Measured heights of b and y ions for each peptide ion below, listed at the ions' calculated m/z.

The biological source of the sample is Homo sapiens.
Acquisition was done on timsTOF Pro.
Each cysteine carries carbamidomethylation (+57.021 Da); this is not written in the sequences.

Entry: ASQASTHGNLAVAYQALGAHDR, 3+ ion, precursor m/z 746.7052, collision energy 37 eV
290.146 24 y2
427.205 18 y3
427.691 23 b9(2+)
434.225 31 y8(2+)
484.233 32 b10(2+)
498.242 20 y4
515.757 22 y9(2+)
519.752 26 b11(2+)
546.252 23 b6
551.275 4 y10(2+)
555.263 100 y5
569.286 26 b12(2+)
604.805 33 b13(2+)
668.347 55 y6
683.311 34 b7
686.336 16 b14(2+)
739.385 91 y7
740.332 18 b8
750.365 13 b15(2+)
854.375 13 b9
867.443 37 y8
897.456 23 y17(2+)
940.972 14 y18(2+)
967.459 15 b10
974.985 35 b20(2+)
976.490 27 y19(2+)
1030.506 37 y9
1032.498 9 b21(2+)
1038.496 42 b11
1084.036 4 y21(2+)
1101.544 4 y10
1137.565 9 b12
1200.612 6 y11
1208.602 14 b13
1271.649 4 y12
1371.665 19 b14

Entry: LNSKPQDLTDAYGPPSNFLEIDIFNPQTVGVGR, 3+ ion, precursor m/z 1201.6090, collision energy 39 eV
388.230 100 y4
487.299 7 y5
588.346 29 y6
668.373 37 b6
813.458 16 y8
927.501 43 y9
973.468 37 b18(2+)
1074.569 27 y10
1094.531 16 b20(2+)
1100.573 31 y20(2+)
1129.084 8 y21(2+)
1187.653 34 y11
1208.587 61 b22(2+)
1246.134 39 y23(2+)
1265.129 42 b23(2+)
1415.764 7 y13
1544.807 8 y14
1558.764 8 b28(2+)

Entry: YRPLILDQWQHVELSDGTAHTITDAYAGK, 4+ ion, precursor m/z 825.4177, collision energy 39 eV
275.171 83 y3
320.172 33 b2
438.235 73 y4
509.272 74 y5
530.309 55 b4
538.772 83 y10(2+)
574.291 45 y11(2+)
624.299 47 y6
624.815 47 y12(2+)
643.393 32 b5
653.325 37 y13(2+)
657.354 35 b10(2+)
725.346 43 y7
725.883 84 b11(2+)
756.477 16 b6
775.417 36 b12(2+)
810.897 53 y16(2+)
838.430 100 y8
839.939 37 b13(2+)
871.504 77 b7
875.418 83 y17(2+)
896.481 24 b14(2+)
924.952 60 y18(2+)
939.478 35 y9
939.997 57 b15(2+)
993.482 44 y19(2+)
997.510 48 b16(2+)
999.562 8 b8
1026.021 43 b17(2+)
1076.537 34 y10
1076.545 7 b18(2+)
1112.063 33 b19(2+)
1150.551 48 y21(2+)
1180.593 37 b20(2+)
1313.700 9 b10

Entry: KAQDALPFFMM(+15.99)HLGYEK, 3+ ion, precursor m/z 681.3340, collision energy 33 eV
276.155 44 y2
328.198 33 b3
362.703 80 b7(2+)
373.695 44 y6(2+)
439.219 36 y3
443.225 96 b4
447.213 63 y7(2+)
496.240 47 y4
509.771 42 b9(2+)
512.733 29 y8(2+)
514.262 34 b5
575.292 54 b10(2+)
586.267 42 y9(2+)
609.324 64 y5
627.346 100 b6
659.802 33 y10(2+)
708.328 56 y11(2+)
724.399 25 b7
746.383 15 y6
764.870 61 y12(2+)
773.881 16 b13(2+)
800.389 13 y13(2+)
802.392 16 b14(2+)
857.902 23 y14(2+)
871.467 43 b8
893.419 25 y7
921.931 32 y15(2+)
948.445 20 b16(2+)
957.450 44 y16(2+)
1018.536 20 b9
1024.459 34 y8
1171.527 22 y9
1296.612 29 b11
1415.649 32 y11